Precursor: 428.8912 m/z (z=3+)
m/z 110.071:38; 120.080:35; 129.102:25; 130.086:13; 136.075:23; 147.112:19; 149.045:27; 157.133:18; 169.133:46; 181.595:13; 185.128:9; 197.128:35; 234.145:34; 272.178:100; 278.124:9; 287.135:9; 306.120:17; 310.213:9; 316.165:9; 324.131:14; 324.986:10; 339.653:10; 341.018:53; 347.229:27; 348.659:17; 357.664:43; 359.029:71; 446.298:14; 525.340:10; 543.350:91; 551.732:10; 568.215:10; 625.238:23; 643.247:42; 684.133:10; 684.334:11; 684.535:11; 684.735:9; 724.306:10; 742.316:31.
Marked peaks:
mz,ion
272.178,y5^2
543.350,y5
169.133,int(VP-CO)
643.247,b6
110.071,imm H
120.080,imm F
197.128,int(VP)
234.145,y2
742.316,b7
347.229,y3
129.102,y1-H2O
625.238,b6-H2O
147.112,y1
306.120,b3-H2O
446.298,y4
324.131,b3
130.086,y1-NH3
568.215,b5-H2O
724.306,b7-H2O
525.340,y5-H2O
310.213,int(PVI)
Candidate sequences: {"EGHFDGVPVISK": "confident, 99%"}
Modified residues: none; Calculated monoisotopic mass: 1283.6510 Da; Mass error: +0.6 ppm; Explained intensity: 63%; From protein: Inter-alpha-trypsin inhibitor heavy chain H2 (ITIH2, P19823)

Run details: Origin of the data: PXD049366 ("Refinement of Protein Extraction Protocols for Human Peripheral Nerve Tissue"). The biological source of the sample is Homo sapiens. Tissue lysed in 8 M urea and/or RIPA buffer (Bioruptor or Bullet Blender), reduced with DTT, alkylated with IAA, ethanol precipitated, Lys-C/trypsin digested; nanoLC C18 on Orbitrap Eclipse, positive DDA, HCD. Conditions of this sample: material: sural nerve tissue, fresh frozen; extract: RIPA buffer then 8 M urea, Bullet Blender; dose: 10000 µg tissue. Enzyme: trypsin. Acquisition details: instrument Orbitrap Eclipse, fragmentation HCD.